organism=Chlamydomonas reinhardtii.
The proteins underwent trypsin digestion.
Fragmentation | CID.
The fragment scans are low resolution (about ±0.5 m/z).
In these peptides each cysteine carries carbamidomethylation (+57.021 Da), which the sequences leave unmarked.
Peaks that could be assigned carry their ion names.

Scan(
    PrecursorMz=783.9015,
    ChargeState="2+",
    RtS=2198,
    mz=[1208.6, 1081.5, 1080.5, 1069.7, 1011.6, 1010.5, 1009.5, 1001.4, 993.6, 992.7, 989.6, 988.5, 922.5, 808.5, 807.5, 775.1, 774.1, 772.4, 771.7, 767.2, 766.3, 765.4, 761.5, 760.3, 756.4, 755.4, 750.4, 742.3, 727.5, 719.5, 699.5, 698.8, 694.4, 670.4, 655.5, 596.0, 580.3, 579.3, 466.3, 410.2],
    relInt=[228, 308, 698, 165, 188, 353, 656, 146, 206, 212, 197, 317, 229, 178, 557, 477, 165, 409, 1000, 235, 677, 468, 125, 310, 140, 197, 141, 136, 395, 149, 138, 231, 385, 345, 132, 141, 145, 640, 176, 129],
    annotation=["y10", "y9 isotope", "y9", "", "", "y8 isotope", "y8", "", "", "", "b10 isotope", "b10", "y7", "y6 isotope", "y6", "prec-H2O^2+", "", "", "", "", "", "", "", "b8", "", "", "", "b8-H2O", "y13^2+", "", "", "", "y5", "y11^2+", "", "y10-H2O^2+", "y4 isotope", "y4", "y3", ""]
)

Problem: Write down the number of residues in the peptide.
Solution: 14 residues in total.

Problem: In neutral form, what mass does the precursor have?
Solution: Subtract 1.00728 from the m/z and multiply the result by 2: 1565.788 Da.

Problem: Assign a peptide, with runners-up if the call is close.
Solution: LGGMQASDIDIYRK (99%)

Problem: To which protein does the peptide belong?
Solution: ATP-dependent Clp protease proteolytic subunit (CHLRE_03g204350v5, A8IXD6), residues 163 to 176.

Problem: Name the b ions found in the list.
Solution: b8 and b10.

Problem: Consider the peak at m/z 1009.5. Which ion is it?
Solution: The signal at m/z 1009.5 is annotated y8: the last 8 residues (SDIDIYRK), charge 1+.